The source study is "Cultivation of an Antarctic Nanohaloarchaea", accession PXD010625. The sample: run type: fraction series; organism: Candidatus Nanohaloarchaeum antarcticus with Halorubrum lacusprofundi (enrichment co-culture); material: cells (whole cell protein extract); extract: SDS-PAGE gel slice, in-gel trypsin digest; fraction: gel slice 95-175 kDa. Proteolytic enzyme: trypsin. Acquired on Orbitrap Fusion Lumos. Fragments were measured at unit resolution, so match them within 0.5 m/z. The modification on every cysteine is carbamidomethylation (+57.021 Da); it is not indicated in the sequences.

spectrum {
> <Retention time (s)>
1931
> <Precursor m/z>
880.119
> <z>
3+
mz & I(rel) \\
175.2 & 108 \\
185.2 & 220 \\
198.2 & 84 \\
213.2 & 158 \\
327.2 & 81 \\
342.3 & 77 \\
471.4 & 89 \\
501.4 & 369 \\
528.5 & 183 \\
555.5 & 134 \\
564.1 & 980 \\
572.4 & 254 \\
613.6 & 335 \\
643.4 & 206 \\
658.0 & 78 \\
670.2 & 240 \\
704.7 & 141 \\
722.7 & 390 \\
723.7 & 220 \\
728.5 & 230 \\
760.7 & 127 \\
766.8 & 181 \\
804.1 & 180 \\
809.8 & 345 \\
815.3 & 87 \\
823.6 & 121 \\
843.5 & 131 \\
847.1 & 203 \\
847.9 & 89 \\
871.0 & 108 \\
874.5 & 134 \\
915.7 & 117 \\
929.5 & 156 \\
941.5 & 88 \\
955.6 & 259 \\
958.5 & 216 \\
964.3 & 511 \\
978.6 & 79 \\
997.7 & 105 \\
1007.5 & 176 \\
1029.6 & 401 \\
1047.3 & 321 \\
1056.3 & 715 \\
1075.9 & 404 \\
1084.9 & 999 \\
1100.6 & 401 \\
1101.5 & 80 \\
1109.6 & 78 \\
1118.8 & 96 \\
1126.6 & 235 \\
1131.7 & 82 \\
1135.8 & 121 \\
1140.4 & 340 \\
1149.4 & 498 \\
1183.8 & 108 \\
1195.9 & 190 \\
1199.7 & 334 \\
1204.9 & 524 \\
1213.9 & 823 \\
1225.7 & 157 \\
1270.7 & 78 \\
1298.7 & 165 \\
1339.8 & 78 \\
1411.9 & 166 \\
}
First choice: VIEEGPSPALSDELREQIGESARR (firm)
Elemental formula: C110H184N34O41; Monoisotopic mass: 2637.3358 Da; Share of listed intensity explained: 45%; Backbone bonds with an ion: 13 of 23; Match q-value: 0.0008; Measured neutral mass: 2637.335 Da; Order not shown by the fragments: A9-L10, S11-D12, L14-E20, S21-R23
Fragment ions: 175.2 is y1; 658.0 is y11++; 722.7 is y12++; 823.6 is y14++; 915.7 is y16++; 964.3 is y17++; 643.4 is y17+++; 1007.5 is y18++; 1056.3 is y19++; 704.7 is y19+++; 1084.9 is y20++; 1149.4 is y21++; 766.8 is y21+++; 1213.9 is y22++; 809.8 is y22+++; 847.1 is y23+++; 213.2 is b2; 342.3 is b3; 528.5 is b5; 1075.9 is b20++; 871.0 is y15-H2O++; 185.2 is a2; 471.4 is b4 or y4-H2O; 874.5 is precursor-H2O+++